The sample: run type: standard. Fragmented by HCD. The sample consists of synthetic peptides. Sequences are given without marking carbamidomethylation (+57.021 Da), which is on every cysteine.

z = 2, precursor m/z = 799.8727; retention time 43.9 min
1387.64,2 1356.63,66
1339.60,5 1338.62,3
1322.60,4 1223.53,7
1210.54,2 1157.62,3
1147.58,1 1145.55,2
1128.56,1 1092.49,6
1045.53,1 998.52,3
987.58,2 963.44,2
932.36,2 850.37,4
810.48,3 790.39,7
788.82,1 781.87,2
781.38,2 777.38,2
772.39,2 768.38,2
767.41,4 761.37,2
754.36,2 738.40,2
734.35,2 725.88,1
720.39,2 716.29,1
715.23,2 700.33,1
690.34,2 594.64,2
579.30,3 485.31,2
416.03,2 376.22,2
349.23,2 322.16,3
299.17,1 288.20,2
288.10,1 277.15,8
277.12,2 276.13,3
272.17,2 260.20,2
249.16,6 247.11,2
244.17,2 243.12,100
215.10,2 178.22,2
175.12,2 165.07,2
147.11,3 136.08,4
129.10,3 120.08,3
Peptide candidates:
1) YLVMELCEDGELK: 99%
Formula: C69H111N15O24S2
Calculated mass: 1597.7368 Da
Order not fixed by the main ion series: Y1-L2, E8-E11
Assigned peaks:
ion	m/z
y1-H2O	129.10
immonium Y	136.08
y1	147.11
a2	249.16
y2	260.20
b2	277.15
b3	376.22
y6	690.34
y7	850.37
y8	963.44
y9	1092.49
y10	1223.53
y11	1322.60